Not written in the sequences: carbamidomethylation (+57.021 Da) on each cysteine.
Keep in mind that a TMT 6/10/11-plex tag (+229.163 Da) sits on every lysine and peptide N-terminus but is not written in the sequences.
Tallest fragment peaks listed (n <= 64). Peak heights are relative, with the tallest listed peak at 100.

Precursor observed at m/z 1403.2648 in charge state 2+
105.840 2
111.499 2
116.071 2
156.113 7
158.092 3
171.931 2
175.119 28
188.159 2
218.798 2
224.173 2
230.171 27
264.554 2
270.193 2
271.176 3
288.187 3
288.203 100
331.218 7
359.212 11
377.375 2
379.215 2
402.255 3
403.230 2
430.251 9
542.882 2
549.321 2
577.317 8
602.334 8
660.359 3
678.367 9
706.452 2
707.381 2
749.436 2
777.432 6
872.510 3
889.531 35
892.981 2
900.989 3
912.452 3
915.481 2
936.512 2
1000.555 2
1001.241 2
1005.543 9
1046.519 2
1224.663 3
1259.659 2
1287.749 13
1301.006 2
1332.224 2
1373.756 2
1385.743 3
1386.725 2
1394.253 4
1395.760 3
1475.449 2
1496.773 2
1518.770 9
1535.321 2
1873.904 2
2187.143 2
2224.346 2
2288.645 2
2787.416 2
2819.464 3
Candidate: EAFTVIDQNRDGIIDKEDLR, firm, 99%
Mods: only the fixed ones
Calculated mass: 2804.5074 Da
Precursor error: +2.7 ppm
Bond coverage: 11 of 19
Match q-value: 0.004
Measured neutral mass: 2804.515 Da
Peaks accounted for: y2 288.20, y5 889.53, y1 175.12, tag ion 230.17, y9 1287.75, b1 359.21, b2 430.25, b4 678.37, b7 1005.54, b11 1518.77, b3 577.32, internal DKE 602.33, a1 331.22, b5 777.43, parent-H2O++ 1394.25, y1-NH3 158.09, b6-H2O 872.51, y2-NH3 271.18, b4-H2O 660.36, y13++ 900.99, b10-H2O 1385.74, a2 402.26, b14-NH3++ 892.98, y3 403.23, b10-NH3 1386.73, b18++ 1259.66, a5 749.44, a3 549.32, y2-H2O 270.19

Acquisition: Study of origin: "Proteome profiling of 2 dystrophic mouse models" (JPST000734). Species of origin: Mus musculus. Protease: trypsin. Instrument used: Q Exactive. Fragmentation used: HCD.